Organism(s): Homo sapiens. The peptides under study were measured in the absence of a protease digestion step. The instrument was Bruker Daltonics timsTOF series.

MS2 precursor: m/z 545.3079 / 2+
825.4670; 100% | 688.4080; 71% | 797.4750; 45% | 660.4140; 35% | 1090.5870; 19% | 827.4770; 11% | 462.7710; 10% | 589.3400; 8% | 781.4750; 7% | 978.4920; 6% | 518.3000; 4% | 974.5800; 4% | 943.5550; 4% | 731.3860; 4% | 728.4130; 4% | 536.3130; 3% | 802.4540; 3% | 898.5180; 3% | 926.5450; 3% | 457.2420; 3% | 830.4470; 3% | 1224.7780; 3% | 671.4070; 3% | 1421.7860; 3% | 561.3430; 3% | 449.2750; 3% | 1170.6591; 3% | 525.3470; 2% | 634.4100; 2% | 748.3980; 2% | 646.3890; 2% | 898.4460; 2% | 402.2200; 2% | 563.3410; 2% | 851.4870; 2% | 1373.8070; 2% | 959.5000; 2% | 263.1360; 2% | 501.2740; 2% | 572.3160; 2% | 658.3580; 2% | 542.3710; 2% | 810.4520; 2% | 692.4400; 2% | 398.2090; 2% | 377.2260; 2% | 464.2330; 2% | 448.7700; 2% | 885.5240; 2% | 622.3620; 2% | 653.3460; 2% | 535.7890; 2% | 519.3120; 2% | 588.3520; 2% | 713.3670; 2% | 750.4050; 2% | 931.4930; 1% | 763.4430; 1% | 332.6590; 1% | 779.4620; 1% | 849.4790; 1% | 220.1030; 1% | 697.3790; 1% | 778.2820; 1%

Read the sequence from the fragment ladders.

Precursor at m/z 545.3079 and 2+, hence neutral mass 1088.601 Da.

y ladder (C-terminus first), start = water + proton (19.018):
y(n) 501.2740: +482.2562 = an open gap
y(n) 572.3160: +71.0420 = A
y(n) 728.4130: +156.0970 = R
y(n) 827.4770: +99.0640 = V
y(n) 926.5450: +99.0680 = V
The gap from the last y ion to the whole peptide (MH+) is 163.06, which corresponds to Y

b ladder (N-terminus first), start = proton (1.007):
b2 263.1360: +262.1287 = a gap that fits V + Y (order open)
b4 518.3000: +255.1640 = a gap that fits R + V (order open)
b5 589.3400: +71.0400 = A
b6 688.4080: +99.0680 = V
b7 825.4670: +137.0590 = H
Beyond the last b ion, up to the whole peptide (MH+, less water): 246.13 = a gap that fits F + V (order open)

Sequence with mass gaps: YVVRAVH(246.13 Da).

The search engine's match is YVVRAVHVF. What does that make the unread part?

Gap 246.13 -> VF (246.137)
Its calculated mass is 1088.613 Da, and the precursor gives 1088.601.

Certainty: firm
Matched peaks: 263.1360 b2, 462.7710 b8^2+, 501.2740 y4, 518.3000 b4, 519.3120 b4 iso1, 536.3130 precursor-18^2+, 561.3430 a5, 572.3160 y5, 589.3400 b5, 660.4140 a6, 688.4080 b6, 728.4130 y6, 797.4750 a7, 810.4520 y7-17, 825.4670 b7, 827.4770 y7, 926.5450 y8